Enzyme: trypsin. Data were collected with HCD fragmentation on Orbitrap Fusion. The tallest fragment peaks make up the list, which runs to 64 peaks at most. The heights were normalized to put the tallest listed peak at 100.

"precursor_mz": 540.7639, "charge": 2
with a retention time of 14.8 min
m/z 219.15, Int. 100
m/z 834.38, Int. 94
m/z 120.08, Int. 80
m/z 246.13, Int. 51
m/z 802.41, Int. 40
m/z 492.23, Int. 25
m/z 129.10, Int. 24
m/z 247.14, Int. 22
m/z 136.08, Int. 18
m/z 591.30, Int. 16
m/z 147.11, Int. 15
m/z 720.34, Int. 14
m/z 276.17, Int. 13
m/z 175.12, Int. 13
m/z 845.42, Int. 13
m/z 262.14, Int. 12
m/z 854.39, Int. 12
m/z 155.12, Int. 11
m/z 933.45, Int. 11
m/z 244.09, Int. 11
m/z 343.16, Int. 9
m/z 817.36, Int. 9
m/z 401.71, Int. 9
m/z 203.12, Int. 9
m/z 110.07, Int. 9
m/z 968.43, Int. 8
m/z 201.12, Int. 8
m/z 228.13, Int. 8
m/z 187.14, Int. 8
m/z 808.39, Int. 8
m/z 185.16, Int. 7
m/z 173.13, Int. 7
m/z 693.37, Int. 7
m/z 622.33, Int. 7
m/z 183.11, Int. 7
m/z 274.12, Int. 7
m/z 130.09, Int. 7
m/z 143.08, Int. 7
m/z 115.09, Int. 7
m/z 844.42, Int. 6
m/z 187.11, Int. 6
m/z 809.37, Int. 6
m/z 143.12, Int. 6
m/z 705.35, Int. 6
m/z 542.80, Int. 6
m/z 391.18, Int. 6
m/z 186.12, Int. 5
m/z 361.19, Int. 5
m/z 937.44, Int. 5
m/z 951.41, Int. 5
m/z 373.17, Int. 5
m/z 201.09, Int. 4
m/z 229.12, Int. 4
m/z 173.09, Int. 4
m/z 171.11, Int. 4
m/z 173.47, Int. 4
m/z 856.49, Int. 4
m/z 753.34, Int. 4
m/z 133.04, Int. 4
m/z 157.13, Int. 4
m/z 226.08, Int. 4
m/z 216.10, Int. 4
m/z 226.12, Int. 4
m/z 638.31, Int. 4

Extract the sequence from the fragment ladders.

In neutral form, the 2+ precursor at m/z 540.7639 has a mass of 1079.513 Da.

For the y series, read from the C-terminus and start from water plus a proton (19.018):
y1 147.11: +128.09 = K
y2 262.14: +115.03 = D
y3 391.18: +129.04 = E
y4 492.23: +101.05 = T
y5 591.30: +99.07 = V
y6 720.34: +129.04 = E
y7 834.38: +114.04 = N
y8 933.45: +99.07 = V
Gap from the last y ion to MH+: 147.07 = F

Start at 1.007 (a proton) and follow the b series from the N-terminus:
b2 247.14: +246.13 = possibly F + V (order not shown)
b3 361.19: +114.05 = N

FVNEVTEDK is the matched peptide, and its calculated mass is 1079.514 Da.

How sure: 0.99
Peaks accounted for:
120.08: Imm-F
129.10: y1-H2O
130.09: y1-NH3
147.11: y1
173.13: int VT-CO
183.11: int VT-H2O
201.12: int VT
216.10: int NE-CO
219.15: a2
226.08: int NE-H2O
229.12: int EV
244.09: int NE
247.14: b2
262.14: y2
343.16: int VNE
361.19: b3
373.17: y3-H2O
391.18: y3
492.23: y4
591.30: y5
720.34: y6
817.36: y7-NH3
834.38: y7
933.45: y8